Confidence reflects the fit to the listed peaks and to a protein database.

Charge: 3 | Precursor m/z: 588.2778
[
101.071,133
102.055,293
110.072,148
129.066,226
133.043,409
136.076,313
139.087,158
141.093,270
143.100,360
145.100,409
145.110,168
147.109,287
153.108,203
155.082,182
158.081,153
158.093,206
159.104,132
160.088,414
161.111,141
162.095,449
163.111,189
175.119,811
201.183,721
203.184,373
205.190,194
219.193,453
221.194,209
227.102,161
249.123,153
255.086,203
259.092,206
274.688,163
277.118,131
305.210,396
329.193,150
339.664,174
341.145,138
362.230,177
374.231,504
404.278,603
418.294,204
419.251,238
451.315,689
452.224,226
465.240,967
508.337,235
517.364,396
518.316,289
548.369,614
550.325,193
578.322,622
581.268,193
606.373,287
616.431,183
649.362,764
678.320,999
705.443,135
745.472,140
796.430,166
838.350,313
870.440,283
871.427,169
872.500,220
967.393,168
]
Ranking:
1. [+304.2054]-C[+57.0215]LAFEC[+57.0215]PENYR (very strong)
Elemental formula: C69[13C]7H115N20[15N]O23S2 | Monoisotopic mass: 1761.8121 Da | Share of listed intensity explained: 37% | Bonds covered: 9 of 10 | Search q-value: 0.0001 | Protein match: Fibulin-1 (FBLN1, P23142) | Protein positions: 551-561 | Measured neutral mass: 1761.812 Da
Matched peaks: y5 (678.320), b1 (465.240), y1 (175.119), b3 (649.362), b2 (578.322), imm. C(cam) (133.043), whole tag (305.210), y6 (838.350), imm. Y (136.076), imm. E (102.055), y3 (452.224), y1-17 (158.093), a2 (550.325), y4 (581.268), y5^2 (339.664), y7 (967.393), b4 (796.430), int PEN (341.145)

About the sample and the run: The sample material stems from Homo sapiens. The proteins had been digested by trypsin. The instrument was Q Exactive.